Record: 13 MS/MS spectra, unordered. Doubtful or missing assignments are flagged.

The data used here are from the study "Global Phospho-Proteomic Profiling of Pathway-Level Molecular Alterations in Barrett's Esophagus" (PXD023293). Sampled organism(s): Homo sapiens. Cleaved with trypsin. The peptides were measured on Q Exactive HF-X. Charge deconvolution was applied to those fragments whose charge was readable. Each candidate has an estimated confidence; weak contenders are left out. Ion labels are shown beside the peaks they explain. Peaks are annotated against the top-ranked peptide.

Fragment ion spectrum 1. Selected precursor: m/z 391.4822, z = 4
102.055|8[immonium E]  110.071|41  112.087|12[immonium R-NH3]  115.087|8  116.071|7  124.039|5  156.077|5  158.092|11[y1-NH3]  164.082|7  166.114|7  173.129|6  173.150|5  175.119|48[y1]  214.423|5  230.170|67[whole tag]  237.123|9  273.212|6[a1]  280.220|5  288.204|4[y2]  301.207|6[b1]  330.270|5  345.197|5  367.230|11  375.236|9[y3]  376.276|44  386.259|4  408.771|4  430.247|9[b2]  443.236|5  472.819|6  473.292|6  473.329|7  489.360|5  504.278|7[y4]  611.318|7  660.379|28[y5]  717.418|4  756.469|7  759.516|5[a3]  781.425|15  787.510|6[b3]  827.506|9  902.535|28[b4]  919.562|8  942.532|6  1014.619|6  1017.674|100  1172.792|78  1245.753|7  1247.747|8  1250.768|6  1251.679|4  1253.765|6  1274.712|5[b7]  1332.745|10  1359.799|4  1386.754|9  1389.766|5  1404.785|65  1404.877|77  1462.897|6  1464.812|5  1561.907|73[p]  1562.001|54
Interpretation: (tmt)-AEK(tmt)DRESLR as its M+1 isotope
Chance of being right: 0.99
Competing matches: nothing close
Mods: a TMT 6/10/11-plex tag on the N-terminus and a TMT 6/10/11-plex tag on K3
Protein match: Eukaryotic translation initiation factor 3 subunit A (EIF3A, Q14152)
Observed mass: 1561.900 Da (M+1 peak)

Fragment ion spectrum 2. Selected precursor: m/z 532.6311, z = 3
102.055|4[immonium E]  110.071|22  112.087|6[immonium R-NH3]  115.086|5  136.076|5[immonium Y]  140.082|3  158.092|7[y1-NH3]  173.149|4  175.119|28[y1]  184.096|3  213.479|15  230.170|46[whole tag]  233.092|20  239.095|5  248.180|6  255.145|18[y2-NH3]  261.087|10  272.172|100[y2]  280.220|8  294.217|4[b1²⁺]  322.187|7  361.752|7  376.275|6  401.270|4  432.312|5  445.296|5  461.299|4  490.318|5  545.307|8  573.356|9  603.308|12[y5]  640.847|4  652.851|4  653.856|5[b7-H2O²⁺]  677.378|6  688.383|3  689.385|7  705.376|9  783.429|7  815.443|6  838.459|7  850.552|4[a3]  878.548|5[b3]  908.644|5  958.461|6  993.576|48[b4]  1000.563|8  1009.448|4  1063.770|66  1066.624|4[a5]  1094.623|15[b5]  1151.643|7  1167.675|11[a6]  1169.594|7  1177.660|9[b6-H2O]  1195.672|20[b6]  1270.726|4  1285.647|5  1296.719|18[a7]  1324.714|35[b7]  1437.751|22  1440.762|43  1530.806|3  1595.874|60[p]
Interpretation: (tmt)-K(tmt)YQDTTEPR
Chance of being right: 0.99
Competing matches: nothing close
Mods: a TMT 6/10/11-plex tag on the N-terminus and a TMT 6/10/11-plex tag on K1
Precursor mass error: -0.4 ppm
Protein match: Collagen alpha-5(VI) chain (COL6A5, A8TX70)
Observed mass: 1594.871 Da
Peptide ends: one end was not made by the enzyme

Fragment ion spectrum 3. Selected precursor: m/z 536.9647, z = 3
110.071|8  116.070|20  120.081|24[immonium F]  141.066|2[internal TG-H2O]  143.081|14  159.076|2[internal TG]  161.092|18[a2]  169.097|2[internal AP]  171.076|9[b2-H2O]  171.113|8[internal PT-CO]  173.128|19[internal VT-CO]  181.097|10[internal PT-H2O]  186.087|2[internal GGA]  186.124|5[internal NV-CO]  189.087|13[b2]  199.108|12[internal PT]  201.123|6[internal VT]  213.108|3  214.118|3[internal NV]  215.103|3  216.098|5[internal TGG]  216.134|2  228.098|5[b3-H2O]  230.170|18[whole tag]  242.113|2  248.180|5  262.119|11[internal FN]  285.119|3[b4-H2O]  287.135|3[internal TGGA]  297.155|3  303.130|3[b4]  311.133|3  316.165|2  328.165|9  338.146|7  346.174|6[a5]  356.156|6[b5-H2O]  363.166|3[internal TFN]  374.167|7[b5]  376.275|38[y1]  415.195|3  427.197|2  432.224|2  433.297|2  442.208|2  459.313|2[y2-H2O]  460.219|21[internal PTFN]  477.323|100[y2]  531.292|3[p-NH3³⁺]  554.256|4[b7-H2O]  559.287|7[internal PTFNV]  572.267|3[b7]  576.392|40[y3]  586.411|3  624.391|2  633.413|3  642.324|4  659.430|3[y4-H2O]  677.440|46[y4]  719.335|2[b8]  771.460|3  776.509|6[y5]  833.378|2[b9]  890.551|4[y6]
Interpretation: STGGAPTFNVTVTK(tmt)
Chance of being right: 0.99
Competing matches: nothing close
Mods: a TMT 6/10/11-plex tag on K14
Precursor mass error: +0.1 ppm
Protein match: Profilin-1 (PFN1, P07737)
Observed mass: 1607.872 Da

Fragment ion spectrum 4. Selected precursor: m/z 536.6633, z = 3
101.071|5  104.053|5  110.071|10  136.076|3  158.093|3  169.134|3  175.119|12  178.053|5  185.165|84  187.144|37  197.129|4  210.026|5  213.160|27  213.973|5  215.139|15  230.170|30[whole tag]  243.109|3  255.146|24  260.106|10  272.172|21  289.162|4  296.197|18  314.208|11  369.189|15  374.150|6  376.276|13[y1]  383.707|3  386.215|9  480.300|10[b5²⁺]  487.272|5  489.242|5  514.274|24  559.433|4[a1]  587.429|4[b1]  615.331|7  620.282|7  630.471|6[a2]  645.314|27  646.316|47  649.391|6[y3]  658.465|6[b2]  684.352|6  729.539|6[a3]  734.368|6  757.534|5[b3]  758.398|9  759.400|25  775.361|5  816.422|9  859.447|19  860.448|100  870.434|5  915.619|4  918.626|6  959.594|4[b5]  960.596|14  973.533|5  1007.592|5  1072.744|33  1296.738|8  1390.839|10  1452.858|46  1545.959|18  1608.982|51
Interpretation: (tmt)-K(tmt)AVSDIC(cam)K(tmt)
Chance of being right: 0.50
Competing matches: nothing close
Observed mass: 1606.968 Da

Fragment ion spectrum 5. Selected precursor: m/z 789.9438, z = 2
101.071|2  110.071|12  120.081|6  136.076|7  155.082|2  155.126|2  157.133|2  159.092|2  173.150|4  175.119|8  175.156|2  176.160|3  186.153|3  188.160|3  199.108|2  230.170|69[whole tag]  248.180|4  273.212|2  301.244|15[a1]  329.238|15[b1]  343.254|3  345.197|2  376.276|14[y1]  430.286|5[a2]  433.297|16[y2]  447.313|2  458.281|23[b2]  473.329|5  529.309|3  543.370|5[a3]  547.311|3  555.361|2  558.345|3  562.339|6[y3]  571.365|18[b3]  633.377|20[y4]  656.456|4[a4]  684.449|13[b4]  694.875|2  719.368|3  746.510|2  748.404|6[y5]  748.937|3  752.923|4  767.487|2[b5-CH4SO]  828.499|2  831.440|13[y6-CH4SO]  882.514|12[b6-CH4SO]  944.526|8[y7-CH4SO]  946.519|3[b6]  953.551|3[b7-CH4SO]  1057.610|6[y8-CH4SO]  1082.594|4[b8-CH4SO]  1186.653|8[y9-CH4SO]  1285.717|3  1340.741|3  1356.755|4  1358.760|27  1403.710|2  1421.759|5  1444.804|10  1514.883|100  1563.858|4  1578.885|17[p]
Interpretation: (tmt)-VELLM(ox)DAEGK(tmt)
Chance of being right: 0.99
Competing matches: nothing close
Mods: a TMT 6/10/11-plex tag on the N-terminus, oxidation on M5 and a TMT 6/10/11-plex tag on K10
Precursor mass error: -0.6 ppm
Protein match: Heterogeneous nuclear ribonucleoprotein M (HNRNPM, P52272)
Observed mass: 1577.873 Da
Peptide ends: one end was not made by the enzyme

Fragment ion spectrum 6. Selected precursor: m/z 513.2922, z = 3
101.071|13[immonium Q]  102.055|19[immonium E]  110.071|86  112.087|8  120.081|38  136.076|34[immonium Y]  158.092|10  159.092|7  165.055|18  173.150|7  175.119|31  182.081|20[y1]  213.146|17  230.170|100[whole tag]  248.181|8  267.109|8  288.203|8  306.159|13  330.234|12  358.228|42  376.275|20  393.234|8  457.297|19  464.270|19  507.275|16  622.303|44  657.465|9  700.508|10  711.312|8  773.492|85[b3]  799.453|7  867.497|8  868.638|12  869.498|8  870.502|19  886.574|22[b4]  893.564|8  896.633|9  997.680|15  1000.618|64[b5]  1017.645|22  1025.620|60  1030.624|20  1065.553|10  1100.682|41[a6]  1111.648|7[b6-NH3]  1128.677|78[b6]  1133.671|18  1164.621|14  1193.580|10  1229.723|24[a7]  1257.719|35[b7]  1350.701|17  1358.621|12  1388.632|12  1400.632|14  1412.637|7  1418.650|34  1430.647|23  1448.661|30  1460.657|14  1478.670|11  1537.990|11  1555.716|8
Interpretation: (tmt)-AK(tmt)DINQEVY
Chance of being right: 0.99
Competing matches: nothing close
Mods: a TMT 6/10/11-plex tag on the N-terminus and a TMT 6/10/11-plex tag on K2
Precursor mass error: -0.4 ppm
Protein match: Aconitate hydratase, mitochondrial (ACO2, Q99798)
Observed mass: 1536.855 Da
Peptide ends: one end was not made by the enzyme

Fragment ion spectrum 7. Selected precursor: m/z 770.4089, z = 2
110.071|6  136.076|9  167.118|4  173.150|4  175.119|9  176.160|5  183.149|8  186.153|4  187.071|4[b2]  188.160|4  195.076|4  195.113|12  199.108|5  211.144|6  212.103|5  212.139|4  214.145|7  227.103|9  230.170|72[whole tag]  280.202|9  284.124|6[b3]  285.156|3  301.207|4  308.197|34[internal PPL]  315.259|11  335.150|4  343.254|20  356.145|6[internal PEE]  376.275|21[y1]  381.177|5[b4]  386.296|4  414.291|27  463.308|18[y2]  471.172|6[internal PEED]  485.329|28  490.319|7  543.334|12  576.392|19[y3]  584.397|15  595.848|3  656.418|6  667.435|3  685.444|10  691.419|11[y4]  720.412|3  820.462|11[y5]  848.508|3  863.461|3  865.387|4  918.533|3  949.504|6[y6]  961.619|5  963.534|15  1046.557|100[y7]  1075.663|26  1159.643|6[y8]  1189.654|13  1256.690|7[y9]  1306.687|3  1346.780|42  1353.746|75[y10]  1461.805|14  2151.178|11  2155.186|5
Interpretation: GEPPLPEEDLSK(tmt)
Chance of being right: 0.99
Competing matches: nothing close
Mods: a TMT 6/10/11-plex tag on K12
Precursor mass error: +0.1 ppm
Protein match: Eukaryotic translation initiation factor 3 subunit H (EIF3H, O15372)
Observed mass: 1538.803 Da

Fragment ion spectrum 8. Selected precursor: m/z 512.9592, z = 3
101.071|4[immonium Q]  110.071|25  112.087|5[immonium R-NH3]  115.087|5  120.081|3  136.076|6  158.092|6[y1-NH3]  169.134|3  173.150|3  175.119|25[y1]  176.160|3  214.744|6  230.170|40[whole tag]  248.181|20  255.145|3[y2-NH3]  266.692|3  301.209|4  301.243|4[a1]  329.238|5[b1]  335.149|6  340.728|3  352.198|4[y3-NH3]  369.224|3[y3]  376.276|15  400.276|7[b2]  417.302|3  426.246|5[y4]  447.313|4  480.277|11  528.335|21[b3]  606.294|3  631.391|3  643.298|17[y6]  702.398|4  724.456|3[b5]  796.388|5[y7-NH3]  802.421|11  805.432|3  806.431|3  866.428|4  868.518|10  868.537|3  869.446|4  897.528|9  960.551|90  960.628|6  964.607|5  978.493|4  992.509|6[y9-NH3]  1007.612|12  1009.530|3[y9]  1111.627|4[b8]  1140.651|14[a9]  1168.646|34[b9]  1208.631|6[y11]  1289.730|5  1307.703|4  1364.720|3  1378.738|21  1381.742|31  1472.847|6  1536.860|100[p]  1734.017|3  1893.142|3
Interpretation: (tmt)-VAQPVR(me)GC(cam)GPPR
Chance of being right: 0.90
Competing matches: nothing close
Mods: a TMT 6/10/11-plex tag on the N-terminus, methylation on R6 and carbamidomethylation on C8
Precursor mass error: +0.0 ppm
Protein match: Thyroid receptor-interacting protein 6 (TRIP6, Q15654)
Observed mass: 1535.856 Da

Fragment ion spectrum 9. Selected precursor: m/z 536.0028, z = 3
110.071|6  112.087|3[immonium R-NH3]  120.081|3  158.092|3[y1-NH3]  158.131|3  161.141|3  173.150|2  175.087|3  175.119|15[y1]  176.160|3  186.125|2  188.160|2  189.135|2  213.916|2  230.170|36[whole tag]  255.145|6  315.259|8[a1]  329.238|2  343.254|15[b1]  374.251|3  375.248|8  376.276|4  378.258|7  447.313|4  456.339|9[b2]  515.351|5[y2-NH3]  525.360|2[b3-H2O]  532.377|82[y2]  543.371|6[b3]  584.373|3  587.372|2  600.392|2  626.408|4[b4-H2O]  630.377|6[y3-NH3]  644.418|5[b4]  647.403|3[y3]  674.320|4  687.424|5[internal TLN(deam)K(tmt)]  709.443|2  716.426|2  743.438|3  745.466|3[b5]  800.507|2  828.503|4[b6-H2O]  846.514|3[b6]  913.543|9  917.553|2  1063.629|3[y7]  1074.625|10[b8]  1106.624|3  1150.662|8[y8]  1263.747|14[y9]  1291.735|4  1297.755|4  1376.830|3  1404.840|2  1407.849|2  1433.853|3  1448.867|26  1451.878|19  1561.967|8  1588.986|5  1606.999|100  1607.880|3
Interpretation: (tmt)-IISTTTLN(deam)K(tmt)R
Chance of being right: 0.99
Competing matches: nothing close
Mods: a TMT 6/10/11-plex tag on the N-terminus, deamidation on N8 and a TMT 6/10/11-plex tag on K9
Precursor mass error: -0.1 ppm
Protein match: Keratin, type II cytoskeletal 4 (KRT4, P19013)
Observed mass: 1604.987 Da

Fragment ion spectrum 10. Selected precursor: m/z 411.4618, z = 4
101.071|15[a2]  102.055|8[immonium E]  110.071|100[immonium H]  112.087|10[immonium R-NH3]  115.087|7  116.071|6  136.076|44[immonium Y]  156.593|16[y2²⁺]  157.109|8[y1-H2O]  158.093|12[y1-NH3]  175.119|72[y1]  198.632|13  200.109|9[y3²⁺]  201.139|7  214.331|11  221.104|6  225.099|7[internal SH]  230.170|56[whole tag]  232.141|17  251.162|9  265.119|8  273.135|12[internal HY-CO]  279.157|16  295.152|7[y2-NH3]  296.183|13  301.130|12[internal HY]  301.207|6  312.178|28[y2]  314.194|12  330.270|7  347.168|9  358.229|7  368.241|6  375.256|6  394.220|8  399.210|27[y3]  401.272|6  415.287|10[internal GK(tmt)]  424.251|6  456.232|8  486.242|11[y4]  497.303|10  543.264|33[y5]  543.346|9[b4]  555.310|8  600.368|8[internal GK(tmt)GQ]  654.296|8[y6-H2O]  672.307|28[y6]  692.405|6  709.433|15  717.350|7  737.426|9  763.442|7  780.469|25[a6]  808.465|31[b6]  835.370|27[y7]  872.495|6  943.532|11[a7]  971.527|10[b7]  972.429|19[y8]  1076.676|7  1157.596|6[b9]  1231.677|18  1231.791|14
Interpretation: AGK(tmt)GQHYEGSSHR
Chance of being right: 0.99
Competing matches: nothing close
Mods: a TMT 6/10/11-plex tag on K3
Precursor mass error: +0.4 ppm
Protein match: Cornulin (CRNN, Q9UBG3)
Observed mass: 1641.818 Da

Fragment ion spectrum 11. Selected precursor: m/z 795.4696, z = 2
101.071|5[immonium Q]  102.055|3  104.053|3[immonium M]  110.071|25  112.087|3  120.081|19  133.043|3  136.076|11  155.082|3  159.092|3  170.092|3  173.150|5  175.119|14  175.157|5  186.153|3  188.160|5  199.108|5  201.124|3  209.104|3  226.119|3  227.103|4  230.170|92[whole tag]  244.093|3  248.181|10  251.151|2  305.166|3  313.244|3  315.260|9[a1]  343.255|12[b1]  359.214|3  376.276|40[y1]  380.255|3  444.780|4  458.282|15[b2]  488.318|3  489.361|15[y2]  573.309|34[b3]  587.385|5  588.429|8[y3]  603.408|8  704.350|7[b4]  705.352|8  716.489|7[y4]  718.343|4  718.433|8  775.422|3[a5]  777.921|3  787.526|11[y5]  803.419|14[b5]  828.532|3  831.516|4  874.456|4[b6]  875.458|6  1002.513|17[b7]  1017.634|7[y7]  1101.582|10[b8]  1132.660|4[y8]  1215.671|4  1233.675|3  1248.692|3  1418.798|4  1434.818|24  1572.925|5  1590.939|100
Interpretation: (tmt)-IDDMVAQVLK(tmt)
Chance of being right: 0.99
Competing matches: nothing close
Mods: a TMT 6/10/11-plex tag on the N-terminus and a TMT 6/10/11-plex tag on K10
Precursor mass error: -1.1 ppm
Protein match: Isocitrate dehydrogenase [NADP], mitochondrial (IDH2, P48735)
Observed mass: 1588.925 Da
Peptide ends: one end was not made by the enzyme

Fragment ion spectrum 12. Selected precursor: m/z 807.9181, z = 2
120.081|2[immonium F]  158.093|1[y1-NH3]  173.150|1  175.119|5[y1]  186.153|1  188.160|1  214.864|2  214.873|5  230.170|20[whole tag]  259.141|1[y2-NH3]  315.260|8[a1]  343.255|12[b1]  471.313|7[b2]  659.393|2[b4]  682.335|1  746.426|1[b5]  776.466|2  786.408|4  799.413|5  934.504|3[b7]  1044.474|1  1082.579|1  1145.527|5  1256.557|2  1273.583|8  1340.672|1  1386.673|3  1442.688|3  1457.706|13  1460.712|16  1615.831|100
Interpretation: (tmt)-LQTSSSTFGGGSTR
Chance of being right: 0.90
Competing matches: nothing close
Mods: a TMT 6/10/11-plex tag on the N-terminus
Precursor mass error: +0.3 ppm
Protein match: Keratin, type I cytoskeletal 15 (KRT15, P19012)
Observed mass: 1613.822 Da
Peptide ends: one end was not made by the enzyme

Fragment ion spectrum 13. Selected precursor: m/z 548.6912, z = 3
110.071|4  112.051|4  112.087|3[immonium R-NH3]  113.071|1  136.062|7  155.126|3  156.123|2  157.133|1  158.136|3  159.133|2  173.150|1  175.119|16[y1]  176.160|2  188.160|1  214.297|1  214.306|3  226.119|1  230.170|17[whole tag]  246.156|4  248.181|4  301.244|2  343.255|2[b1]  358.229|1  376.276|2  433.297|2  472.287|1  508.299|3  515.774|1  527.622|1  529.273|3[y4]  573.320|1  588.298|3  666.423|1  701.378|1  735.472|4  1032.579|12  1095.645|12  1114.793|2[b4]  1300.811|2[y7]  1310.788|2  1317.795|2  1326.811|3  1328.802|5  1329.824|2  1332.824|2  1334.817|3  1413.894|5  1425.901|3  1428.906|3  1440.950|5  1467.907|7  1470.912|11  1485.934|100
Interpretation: (tmt)-LK(tmt)GK(tmt)PQER as its M+1 isotope
Chance of being right: 0.65
Competing matches: nothing close
Observed mass: 1643.052 Da (M+1 peak)